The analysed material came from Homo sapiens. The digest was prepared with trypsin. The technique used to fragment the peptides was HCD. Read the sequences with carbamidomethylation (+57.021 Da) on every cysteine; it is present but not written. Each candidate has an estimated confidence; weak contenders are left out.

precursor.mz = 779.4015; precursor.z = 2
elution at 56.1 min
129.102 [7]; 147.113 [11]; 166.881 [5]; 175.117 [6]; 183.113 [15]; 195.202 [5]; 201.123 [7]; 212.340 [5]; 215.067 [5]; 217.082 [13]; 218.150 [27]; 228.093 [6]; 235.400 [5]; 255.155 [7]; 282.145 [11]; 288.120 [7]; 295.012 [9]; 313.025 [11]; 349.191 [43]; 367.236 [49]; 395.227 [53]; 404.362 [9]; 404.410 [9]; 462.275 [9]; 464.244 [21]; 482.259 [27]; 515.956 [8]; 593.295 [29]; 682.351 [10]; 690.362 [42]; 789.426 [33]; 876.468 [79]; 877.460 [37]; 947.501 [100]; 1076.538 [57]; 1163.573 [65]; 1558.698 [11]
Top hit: [Gln->pyro-Glu]-QGLLSEASVNNLMAK
Probability: 99%
Mods: cyclisation to pyroglutamate on the N-terminus
Molecular formula: C66H112N18O23S
Monoisotopic mass: 1556.7868 Da
Precursor mass error: +1.0 ppm
Matched intensity: 82%
Cleavages seen: 11 of 14
From protein: Mediator of RNA polymerase II transcription subunit 24 (MED24, O75448)
Residues: 370-384
Measured neutral mass: 1556.788 Da
Peak identities:
129.10	y1-H2O
147.11	y1
201.12	y2-NH3
217.08	internal SE
218.15	y2
282.15	b3
288.12	internal SEA
349.19	y3
367.24	a4
395.23	b4
462.28	y4
464.24	b5-H2O
482.26	b5
593.30	b6-H2O
682.35	b7
690.36	y6
789.43	y7
876.47	y8
947.50	y9
1076.54	y10
1163.57	y11